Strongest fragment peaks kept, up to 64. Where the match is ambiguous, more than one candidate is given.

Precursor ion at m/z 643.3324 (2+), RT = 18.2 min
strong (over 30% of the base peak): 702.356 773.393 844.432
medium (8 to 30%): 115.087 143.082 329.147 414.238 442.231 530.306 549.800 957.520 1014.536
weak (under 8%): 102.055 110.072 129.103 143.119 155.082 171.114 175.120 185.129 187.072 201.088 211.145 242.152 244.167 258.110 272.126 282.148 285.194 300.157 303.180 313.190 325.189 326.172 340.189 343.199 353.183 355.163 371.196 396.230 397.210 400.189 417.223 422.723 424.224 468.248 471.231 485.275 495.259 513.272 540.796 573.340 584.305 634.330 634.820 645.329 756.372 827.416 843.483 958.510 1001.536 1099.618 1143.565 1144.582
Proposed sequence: AAEGLAAGDLNQR
Match confidence: 99%
Not ruled out: none
Mods: none
Elemental formula: C52H88N18O20
Monoisotopic mass: 1284.6422 Da
Precursor error: +6.2 ppm
Matched intensity: 83%
Neutral mass: 1284.650 Da
Annotated peaks: 844.432 = y8 | 773.393 = y7 | 702.356 = y6 | 1014.536 = y10 | 143.082 = b2 | 530.306 = y4 | 414.238 = a5 | 329.147 = b4 | 957.520 = y9 | 442.231 = b5 | 115.087 = a2 | 258.110 = int(AEG) | 424.224 = b5-18 | 187.072 = int(EG) | 371.196 = int(AEGL) | 513.272 = b6 | 645.329 = y5 | 102.055 = Imm-E | 485.275 = a6 | 300.157 = int(EGL) | 282.148 = int(EGL-18) | 175.120 = y1 | 272.126 = b3 | 634.330 = precursor-18^2+ | 313.190 = int(GLAA) | 242.152 = int(GLA) | 417.223 = y3 | 171.114 = int(GL) | 201.088 = int(AE) | 634.820 = precursor-17^2+ | 495.259 = b6-18 | 584.305 = b7 | 303.180 = y2 | 185.129 = int(LA) | 422.723 = y8^2+ | 756.372 = y7-17 | 143.119 = int(GL-28)

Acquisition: Conditions of this sample: material: cells; genotype: wild type; treatment: electron donor: methanol; dose: 20 mM; medium: sulfate basal medium with cobalt and vitamin B12; time: mid-exponential phase. Digest: trypsin. The instrument in this experiment was Orbitrap Exploris 480; ions were fragmented by HCD.